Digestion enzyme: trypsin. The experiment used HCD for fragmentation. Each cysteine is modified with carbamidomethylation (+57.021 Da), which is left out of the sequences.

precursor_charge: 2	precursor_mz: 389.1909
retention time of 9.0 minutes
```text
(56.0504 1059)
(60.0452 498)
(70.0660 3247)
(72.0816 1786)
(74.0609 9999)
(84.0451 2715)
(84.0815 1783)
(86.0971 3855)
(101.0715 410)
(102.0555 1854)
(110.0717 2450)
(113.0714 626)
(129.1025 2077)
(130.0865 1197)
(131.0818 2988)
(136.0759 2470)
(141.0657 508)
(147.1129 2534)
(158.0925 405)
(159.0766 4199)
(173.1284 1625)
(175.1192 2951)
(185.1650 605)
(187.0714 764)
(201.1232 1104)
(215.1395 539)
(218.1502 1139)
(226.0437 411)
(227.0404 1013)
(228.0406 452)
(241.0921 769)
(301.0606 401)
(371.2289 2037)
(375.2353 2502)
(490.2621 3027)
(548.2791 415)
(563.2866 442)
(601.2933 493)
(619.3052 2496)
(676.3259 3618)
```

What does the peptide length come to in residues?
The peptide has 7 residues.

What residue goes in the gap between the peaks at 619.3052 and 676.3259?
For a gap of 57.0207, the match is glycine (G), with residue mass 57.0215.

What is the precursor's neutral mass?
The value is 776.367 Da, the product of (m/z − 1.00728) and 2.

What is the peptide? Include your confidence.
TGEDSIR
P(correct): 99%

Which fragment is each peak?
- 60.0452: imm(S)
- 74.0609: a1
- 84.0451: imm(E-H2O)
- 86.0971: imm(L/I)
- 102.0555: imm(E)
- 131.0818: a2
- 141.0657: b2-H2O
- 158.0925: y1-NH3
- 159.0766: b2
- 173.1284: internal-SI-CO
- 175.1192: y1
- 187.0714: internal-GE
- 201.1232: internal-SI
- 375.2353: y3
- 490.2621: y4
- 601.2933: y5-H2O
- 619.3052: y5
- 676.3259: y6

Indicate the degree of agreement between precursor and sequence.
The error is +1.0 ppm relative to the theoretical m/z of 389.1905.